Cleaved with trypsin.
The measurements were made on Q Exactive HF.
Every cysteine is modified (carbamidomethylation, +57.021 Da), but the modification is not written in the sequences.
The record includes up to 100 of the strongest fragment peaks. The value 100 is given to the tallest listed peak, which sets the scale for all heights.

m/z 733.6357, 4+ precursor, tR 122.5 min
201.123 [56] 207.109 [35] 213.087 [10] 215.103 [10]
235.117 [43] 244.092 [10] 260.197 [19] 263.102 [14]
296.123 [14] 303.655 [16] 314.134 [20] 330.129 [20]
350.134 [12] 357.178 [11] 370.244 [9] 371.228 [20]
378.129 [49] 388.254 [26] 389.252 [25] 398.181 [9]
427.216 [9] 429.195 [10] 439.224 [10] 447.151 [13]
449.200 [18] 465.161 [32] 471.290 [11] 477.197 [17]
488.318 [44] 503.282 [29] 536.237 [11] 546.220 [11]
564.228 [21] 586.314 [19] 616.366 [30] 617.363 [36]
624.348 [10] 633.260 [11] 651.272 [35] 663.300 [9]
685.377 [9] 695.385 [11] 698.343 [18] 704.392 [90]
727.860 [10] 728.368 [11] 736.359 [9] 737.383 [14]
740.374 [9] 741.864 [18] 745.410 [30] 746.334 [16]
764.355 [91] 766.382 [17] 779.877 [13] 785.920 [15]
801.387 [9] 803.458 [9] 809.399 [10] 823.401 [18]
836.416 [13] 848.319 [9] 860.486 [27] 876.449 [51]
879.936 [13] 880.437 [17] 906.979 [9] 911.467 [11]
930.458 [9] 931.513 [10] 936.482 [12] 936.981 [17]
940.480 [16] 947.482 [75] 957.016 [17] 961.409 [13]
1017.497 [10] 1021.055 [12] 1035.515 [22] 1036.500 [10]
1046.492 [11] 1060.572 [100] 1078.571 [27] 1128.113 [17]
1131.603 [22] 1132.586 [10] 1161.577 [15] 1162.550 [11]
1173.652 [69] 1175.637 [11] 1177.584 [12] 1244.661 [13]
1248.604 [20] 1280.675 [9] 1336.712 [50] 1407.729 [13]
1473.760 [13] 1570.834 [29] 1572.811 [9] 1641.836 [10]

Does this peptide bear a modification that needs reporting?
Nope.

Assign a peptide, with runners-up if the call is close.
LSFDDVVDKTGIAPHYILAMELDQLK
Estimated probability: 99%

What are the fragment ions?
201.123: b2, 260.197: y2, 330.129: DDV internal, 350.134: SFD internal, 357.178: LDQ internal, 370.244: y3-18, 371.228: y3-17, 378.129: FDD internal, 388.254: y3, 398.181: PHY internal, 429.195: DDVV internal, 465.161: SFDD internal, 477.197: FDDV internal, 503.282: y4, 616.366: y5, 624.348: PHYIL internal, 695.385: PHYILA internal, 737.383: y12^2+, 745.410: y6, 785.920: y13^2+, 876.449: y7, 879.936: b16^2+, 880.437: b16^2+ isotope, 930.458: y8-17, 936.482: b17^2+, 936.981: b17^2+ isotope, 947.482: y8, 957.016: y17^2+, 1021.055: y18^2+, 1060.572: y9, 1078.571: y19^2+, 1128.113: y20^2+, 1173.652: y10, 1177.584: b11, 1336.712: y11, 1473.760: y12, 1570.834: y13
Probable second peptide in the scan: HPETGEIIASPDTLITEDMAHYIAEAGVSEVTIR/5 at m/z 733.97, with 235.117: b2, 389.252: y3, 488.318: y4, 617.363: y5, 651.272: b6, 704.392: y6, 764.355: b7, 803.458: y7, 860.486: y8, 1035.515: b10, 1131.603: y11